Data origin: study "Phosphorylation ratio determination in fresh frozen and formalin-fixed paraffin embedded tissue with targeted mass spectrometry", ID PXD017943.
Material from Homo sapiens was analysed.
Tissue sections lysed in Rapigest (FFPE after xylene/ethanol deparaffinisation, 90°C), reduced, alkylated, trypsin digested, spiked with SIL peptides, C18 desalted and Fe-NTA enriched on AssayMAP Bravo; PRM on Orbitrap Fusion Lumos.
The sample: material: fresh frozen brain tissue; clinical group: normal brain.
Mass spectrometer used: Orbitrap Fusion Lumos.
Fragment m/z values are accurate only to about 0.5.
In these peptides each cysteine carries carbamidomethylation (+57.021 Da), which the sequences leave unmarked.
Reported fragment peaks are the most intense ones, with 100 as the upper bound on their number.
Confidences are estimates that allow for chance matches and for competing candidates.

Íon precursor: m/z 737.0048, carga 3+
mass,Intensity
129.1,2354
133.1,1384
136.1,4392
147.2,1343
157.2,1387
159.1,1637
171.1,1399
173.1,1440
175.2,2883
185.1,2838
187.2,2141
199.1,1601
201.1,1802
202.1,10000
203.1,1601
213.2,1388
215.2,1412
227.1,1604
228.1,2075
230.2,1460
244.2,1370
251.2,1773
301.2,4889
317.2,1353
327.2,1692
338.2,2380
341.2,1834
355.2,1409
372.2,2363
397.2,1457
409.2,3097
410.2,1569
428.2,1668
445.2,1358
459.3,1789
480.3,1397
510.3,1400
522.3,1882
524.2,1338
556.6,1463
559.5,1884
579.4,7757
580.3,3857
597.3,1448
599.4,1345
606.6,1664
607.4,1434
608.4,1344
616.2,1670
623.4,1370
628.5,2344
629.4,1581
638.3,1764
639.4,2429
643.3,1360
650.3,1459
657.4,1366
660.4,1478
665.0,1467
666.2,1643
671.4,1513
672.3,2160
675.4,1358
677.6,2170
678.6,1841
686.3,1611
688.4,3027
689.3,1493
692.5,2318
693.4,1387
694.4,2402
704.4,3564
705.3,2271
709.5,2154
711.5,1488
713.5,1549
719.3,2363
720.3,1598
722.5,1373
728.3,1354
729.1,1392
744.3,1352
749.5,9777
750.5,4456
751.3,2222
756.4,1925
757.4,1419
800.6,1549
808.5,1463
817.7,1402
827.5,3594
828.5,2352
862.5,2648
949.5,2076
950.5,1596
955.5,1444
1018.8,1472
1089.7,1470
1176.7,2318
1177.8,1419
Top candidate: SNVASSAACSSAS(ph)SLGLGLAYR (0.45) / SNVASSAACSS(ph)ASSLGLGLAYR (0.20) / SNVASSAACS(ph)SASSLGLGLAYR (0.15) / SNVASSAACSSASS(ph)LGLGLAYR (0.10)
Positional isomers that this scan does not fully resolve.
Protein match: Alpha-internexin (INA, Q16352)
Residues: 46-67
Observed mass: 2207.993 Da
Marked peaks (top candidate): 136.1 = Y immonium, 157.2 = y1-H2O, 175.2 = y1, 185.1 = b2-NH3, 202.1 = b2, 301.2 = b3, 338.2 = y2, 355.2 = b4-NH3, 372.2 = b4, 409.2 = y3, 459.3 = b5, 522.3 = y4, 579.4 = y5, 580.3 = y5 isotope, 660.4 = a8, 675.4 = y6-NH3, 688.4 = b8, 689.3 = b8 isotope, 692.5 = y6, 704.4 = parent-H3PO4+++, 749.5 = y7, 750.5 = y7 isotope, 862.5 = y8, 949.5 = y9, 950.5 = y9 isotope